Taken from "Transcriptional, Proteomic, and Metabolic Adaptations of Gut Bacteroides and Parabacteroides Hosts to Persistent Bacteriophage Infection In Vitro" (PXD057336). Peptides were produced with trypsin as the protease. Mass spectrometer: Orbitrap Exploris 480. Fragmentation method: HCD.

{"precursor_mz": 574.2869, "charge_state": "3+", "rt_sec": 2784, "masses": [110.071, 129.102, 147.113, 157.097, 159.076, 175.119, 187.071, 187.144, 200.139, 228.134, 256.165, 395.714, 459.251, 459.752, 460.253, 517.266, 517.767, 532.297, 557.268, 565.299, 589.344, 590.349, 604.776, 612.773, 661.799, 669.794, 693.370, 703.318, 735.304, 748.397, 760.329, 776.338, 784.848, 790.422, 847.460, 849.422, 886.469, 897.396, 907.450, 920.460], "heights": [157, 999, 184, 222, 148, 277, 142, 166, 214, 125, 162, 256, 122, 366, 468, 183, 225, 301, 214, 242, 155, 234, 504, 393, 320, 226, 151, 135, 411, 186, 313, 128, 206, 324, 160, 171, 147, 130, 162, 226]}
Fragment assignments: y(1) +R 175.119 | y(5) 693.370 | y(6) +P 790.422 | y(6)^2+ 395.714 | a(2) 187.144
Candidates:
1. TLKEGESDAPNQYLR (prob. 60%)